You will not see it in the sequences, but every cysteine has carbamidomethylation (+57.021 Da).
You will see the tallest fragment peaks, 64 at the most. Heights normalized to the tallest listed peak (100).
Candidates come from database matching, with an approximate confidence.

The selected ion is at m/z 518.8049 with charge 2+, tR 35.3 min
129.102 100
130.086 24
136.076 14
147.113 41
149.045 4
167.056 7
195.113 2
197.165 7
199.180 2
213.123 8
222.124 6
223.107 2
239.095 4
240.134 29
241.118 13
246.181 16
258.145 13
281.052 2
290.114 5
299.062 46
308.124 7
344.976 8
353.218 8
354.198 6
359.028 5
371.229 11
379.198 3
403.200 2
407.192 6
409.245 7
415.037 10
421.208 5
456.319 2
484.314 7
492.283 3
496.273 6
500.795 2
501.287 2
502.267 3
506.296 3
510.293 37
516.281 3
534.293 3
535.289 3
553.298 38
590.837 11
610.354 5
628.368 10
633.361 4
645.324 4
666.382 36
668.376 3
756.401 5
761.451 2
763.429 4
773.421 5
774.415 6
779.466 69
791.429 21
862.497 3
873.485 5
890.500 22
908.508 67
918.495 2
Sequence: KELLGSYVK
Reliability: 99%
Elemental formula: C48H81N11O14
Mass error: -1.2 ppm
Explained intensity: 78%
Source protein: Serine/threonine-protein kinase PDIK1L (PDIK1L, Q8N165)
Observed mass: 1035.595 Da
Residues the ladder does not order: none
Ions assigned:
y1-H2O	129.10
y1-NH3	130.09
imm(Y)	136.08
y1	147.11
b2-H2O	240.13
b2-NH3	241.12
y2	246.18
b2	258.15
GSY-H2O internal	290.11
GSY internal	308.12
b3-H2O	353.22
b3-NH3	354.20
b3	371.23
GSYV internal	407.19
y3	409.25
LGSY internal	421.21
a4	456.32
b4	484.31
y4	496.27
p-NH3²⁺	510.29
y5-H2O	535.29
y5	553.30
b6-H2O	610.35
b6	628.37
y6	666.38
y7-H2O	761.45
b7-H2O	773.42
y7	779.47
b7	791.43
a8	862.50
b8	890.50
y8	908.51

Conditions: Organism(s): Homo sapiens. enzyme=trypsin. Frag. method: HCD.